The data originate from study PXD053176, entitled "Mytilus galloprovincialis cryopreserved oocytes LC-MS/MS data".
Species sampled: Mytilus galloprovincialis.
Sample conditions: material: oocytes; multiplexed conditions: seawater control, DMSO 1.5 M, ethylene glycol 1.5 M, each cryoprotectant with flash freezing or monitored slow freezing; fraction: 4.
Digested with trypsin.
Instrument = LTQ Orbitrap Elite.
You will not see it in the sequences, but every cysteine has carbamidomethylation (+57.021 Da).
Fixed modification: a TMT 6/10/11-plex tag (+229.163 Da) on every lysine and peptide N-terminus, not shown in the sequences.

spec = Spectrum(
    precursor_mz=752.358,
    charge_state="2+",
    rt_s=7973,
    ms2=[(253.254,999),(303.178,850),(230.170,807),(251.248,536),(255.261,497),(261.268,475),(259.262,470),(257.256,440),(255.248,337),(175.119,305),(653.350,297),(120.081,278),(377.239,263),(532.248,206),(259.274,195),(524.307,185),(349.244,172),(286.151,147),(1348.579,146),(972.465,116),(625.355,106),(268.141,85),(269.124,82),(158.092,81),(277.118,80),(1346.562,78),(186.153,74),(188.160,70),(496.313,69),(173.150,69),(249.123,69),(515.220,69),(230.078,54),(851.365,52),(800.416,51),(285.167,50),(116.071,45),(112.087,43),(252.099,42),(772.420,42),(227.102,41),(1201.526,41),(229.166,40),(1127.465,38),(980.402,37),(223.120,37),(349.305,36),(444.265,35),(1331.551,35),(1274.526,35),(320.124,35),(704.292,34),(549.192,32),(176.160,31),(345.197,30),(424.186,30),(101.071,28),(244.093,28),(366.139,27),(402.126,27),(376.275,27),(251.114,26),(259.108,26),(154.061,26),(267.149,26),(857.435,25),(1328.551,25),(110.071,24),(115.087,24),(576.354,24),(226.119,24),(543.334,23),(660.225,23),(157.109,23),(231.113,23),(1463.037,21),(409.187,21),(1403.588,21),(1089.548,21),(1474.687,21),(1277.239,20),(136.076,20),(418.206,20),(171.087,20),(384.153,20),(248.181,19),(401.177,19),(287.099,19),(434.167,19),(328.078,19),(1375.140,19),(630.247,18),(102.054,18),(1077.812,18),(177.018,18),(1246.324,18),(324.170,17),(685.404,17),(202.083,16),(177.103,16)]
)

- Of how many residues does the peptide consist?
  Residues: 10.

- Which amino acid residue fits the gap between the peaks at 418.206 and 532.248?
  Spacing 114.042 -> asparagine (N), residue mass 114.043.

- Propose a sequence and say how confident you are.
  FFEFGDNDQR [99%]

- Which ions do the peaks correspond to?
  y2	303.178
whole tag	230.170
y1	175.119
b3	653.350
Imm-F	120.081
b1	377.239
y4	532.248
b2	524.307
a1	349.244
y2-NH3	286.151
b6	972.465
a3	625.355
y1-NH3	158.092
a2	496.313
y4-NH3	515.220
y7	851.365
b4	800.416
y2-H2O	285.167
Imm-R-NH3	112.087
a4	772.420
b8	1201.526
y9	1127.465
y8	980.402
internal FGD	320.124
y6	704.292
internal FEF	424.186
Imm-Q	101.071
internal GDND	402.126
b5	857.435
y1-H2O	157.109
y3	418.206
y3-NH3	401.177
internal GDN	287.099
internal FGDN	434.167
y5-NH3	630.247
Imm-E	102.054

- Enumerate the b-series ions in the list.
  b1, b2, b3, b4, b5, b6 and b8.

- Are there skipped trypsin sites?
  None present.